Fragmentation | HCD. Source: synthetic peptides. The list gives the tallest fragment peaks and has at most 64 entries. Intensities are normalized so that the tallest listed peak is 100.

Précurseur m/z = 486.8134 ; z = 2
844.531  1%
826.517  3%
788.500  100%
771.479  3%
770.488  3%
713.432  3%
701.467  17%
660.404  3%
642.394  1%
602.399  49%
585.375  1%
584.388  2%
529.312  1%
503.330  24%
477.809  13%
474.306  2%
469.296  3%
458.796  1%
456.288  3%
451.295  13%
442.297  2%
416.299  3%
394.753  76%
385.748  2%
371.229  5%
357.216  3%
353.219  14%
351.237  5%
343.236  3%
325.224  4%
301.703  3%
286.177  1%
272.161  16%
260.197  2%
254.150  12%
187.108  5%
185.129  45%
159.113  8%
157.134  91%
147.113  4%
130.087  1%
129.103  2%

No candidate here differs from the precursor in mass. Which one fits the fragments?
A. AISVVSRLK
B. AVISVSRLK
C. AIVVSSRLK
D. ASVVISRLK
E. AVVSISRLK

Candidate A.

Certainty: 0.99
Fragment matches: 147.113: y1; 260.197: y2; 416.299: y3; 503.330: y4; 602.399: y5; 301.703: y5^2+; 701.467: y6; 351.237: y6^2+; 788.500: y7; 394.753: y7^2+; 451.295: y8^2+; 185.129: b2; 272.161: b3; 371.229: b4; 713.432: b7; 357.216: b7^2+; 826.517: b8; 129.103: y1-H2O; 130.087: y1-NH3; 584.388: y5-H2O; 585.375: y5-NH3; 770.488: y7-H2O; 771.479: y7-NH3; 385.748: y7-H2O^2+; 254.150: b3-H2O; 353.219: b4-H2O; 157.134: a2; 343.236: a4; 477.809: precursor-H2O^2+; 159.113: internal SV-CO; 187.108: internal SV; 286.177: internal SVV